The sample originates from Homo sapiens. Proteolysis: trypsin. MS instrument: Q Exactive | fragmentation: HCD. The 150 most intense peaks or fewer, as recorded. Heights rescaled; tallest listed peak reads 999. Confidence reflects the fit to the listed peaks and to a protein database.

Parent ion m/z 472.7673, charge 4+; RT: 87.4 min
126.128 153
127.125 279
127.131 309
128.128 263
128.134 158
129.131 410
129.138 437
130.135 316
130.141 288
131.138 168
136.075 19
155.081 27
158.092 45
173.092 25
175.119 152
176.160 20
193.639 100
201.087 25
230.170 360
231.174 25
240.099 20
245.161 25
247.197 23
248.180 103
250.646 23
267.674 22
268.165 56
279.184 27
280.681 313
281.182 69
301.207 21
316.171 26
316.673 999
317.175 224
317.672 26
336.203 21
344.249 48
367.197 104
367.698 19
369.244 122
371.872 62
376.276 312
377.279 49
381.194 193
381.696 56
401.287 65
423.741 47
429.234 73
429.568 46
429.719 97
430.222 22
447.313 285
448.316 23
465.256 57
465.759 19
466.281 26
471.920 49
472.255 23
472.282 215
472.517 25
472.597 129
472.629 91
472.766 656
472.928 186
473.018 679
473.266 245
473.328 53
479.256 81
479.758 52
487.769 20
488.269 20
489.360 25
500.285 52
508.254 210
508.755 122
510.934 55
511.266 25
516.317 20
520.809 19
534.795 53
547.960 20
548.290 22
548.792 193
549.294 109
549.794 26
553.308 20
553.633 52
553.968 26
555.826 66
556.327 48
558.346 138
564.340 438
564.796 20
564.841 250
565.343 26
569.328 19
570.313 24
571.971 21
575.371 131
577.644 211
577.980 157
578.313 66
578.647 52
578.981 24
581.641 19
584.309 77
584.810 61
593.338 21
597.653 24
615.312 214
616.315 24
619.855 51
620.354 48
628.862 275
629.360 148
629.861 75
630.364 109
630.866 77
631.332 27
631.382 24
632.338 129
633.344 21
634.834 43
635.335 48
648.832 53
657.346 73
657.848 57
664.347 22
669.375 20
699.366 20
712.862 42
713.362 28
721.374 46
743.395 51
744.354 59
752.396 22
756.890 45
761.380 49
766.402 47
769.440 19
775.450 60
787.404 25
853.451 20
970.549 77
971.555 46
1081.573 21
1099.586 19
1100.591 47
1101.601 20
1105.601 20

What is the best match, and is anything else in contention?
#1 (tmt)-RMDEPVRAEQAK(tmt)	99%

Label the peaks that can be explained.
126.128 -> reporter; 127.125 -> reporter; 127.131 -> reporter; 128.128 -> reporter; 128.134 -> reporter; 129.131 -> reporter; 129.138 -> reporter; 130.135 -> reporter; 130.141 -> reporter; 131.138 -> reporter; 173.092 -> AE-28 internal; 193.639 -> b1^2; 201.087 -> AE internal; 230.170 -> tag ion; 231.174 -> tag ion+i; 250.646 -> b2-17^2; 316.673 -> b3^2; 317.175 -> b3^2+i; 371.872 -> b7^3; 376.276 -> y1; 377.279 -> y1+i; 381.194 -> b4^2; 381.696 -> b4^2+i; 429.719 -> b5^2; 430.222 -> b5^2+i; 447.313 -> y2; 448.316 -> y2+i; 466.281 -> y6^2; 472.766 -> parent^4; 473.018 -> parent^4+i; 473.266 -> parent^4+2i; 479.256 -> b6^2; 479.758 -> b6^2+i; 500.285 -> b2-17; 548.792 -> b7-17^2; 549.294 -> b7-17^2+i; 549.794 -> b7-17^2+2i; 553.308 -> PVRAE internal; 555.826 -> y8-17^2; 556.327 -> y8-17^2+i; 558.346 -> y3-17; 564.340 -> y8^2; 564.841 -> y8^2+i; 565.343 -> y8^2+2i; 575.371 -> y3; 584.309 -> b8-17^2; 584.810 -> b8-17^2+i; 615.312 -> b3-17; 616.315 -> b3-17+i; 619.855 -> y9-18^2; 620.354 -> y9-18^2+i; 628.862 -> y9^2; 629.360 -> y9^2+i; 629.861 -> y9^2+2i; 630.364 -> y9^2+3i; 632.338 -> b3; 633.344 -> b3+i; 648.832 -> b9-17^2; 657.346 -> b9^2; 657.848 -> b9^2+i; 712.862 -> b10-17^2; 713.362 -> b10-17^2+i; 721.374 -> b10^2; 744.354 -> b4-17; 756.890 -> b11^2; 761.380 -> b4; 775.450 -> y5

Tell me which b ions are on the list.
b1, b3, b4, b5, b6, b7, b9, b10 and b11.

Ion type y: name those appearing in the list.
y1, y2, y3, y5, y6, y8 and y9.

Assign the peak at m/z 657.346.
At m/z 657.346 the ion is b9^2, which denotes the first 9 residues (RMDEPVRAE), charge 2+.